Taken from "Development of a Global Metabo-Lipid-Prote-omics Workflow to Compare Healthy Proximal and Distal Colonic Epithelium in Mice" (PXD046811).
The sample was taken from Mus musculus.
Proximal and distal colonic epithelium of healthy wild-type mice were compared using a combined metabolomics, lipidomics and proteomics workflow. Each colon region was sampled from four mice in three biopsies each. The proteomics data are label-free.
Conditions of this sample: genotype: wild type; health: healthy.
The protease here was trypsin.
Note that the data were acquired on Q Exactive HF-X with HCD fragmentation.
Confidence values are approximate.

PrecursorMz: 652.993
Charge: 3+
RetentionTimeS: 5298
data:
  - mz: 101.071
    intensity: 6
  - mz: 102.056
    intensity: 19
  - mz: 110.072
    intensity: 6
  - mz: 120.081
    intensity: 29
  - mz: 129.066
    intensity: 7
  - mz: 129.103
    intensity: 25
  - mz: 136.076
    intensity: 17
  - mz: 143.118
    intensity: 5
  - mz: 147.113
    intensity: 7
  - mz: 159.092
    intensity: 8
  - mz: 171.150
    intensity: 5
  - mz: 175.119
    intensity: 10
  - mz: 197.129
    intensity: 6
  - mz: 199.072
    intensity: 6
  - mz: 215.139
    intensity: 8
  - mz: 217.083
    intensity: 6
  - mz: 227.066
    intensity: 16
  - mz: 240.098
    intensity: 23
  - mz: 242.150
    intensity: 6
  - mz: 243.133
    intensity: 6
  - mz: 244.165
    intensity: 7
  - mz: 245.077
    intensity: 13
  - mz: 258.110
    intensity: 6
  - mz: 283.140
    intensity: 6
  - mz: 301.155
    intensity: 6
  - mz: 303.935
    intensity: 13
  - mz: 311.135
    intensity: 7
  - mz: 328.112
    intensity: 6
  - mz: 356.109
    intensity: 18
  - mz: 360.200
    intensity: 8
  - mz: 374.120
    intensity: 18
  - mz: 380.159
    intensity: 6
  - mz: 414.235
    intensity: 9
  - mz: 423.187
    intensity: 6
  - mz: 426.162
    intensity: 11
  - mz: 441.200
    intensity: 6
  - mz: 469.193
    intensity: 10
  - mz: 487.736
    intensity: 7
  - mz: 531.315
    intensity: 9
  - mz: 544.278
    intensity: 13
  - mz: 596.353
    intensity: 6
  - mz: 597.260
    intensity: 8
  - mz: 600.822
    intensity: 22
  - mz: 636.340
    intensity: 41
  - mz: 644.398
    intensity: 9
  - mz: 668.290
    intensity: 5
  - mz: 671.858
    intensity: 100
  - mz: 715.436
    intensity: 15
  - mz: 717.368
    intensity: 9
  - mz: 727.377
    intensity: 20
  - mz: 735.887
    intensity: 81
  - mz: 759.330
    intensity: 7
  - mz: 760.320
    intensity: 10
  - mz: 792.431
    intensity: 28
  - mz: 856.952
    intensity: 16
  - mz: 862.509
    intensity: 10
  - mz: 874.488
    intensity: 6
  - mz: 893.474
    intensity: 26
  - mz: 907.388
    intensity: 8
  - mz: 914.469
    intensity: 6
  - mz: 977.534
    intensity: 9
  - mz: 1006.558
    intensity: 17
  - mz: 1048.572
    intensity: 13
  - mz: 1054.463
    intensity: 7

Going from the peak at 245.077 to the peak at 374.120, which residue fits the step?
The separation is 129.043, consistent with glutamate (E) at residue mass 129.043.

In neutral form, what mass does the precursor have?
From (m/z − 1.00728) × 3 we get 1955.957 Da.

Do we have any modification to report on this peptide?
None to report.

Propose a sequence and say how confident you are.
EDELQAALLRAEEEGGAR (very high)

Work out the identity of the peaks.
m/z 175.119: y1
m/z 360.200: y4
m/z 487.736: y9^2
m/z 544.278: y10^2
m/z 600.822: y11^2
m/z 636.340: y12^2
m/z 671.858: y13^2
m/z 735.887: y14^2
m/z 792.431: y15^2
m/z 856.952: y16^2
m/z 914.469: y17^2
m/z 245.077: b2
m/z 374.120: b3
m/z 727.377: y14-NH3^2
m/z 227.066: b2-H2O
m/z 356.109: b3-H2O
m/z 469.193: b4-H2O
m/z 668.290: b6-H2O
m/z 102.056: a1
m/z 217.083: a2
m/z 129.066: int(GA)
m/z 215.139: int(EL-CO)
m/z 242.150: int(LQ)
m/z 243.133: int(EL)
m/z 101.071: Imm-Q
Apparently also in the isolation window: EQADFAIEALAK (2+), giving y1 147.113, b2 258.110, y5 531.315, y6 644.398, y7 715.436, y8 862.509, y9 977.534, y10 1048.572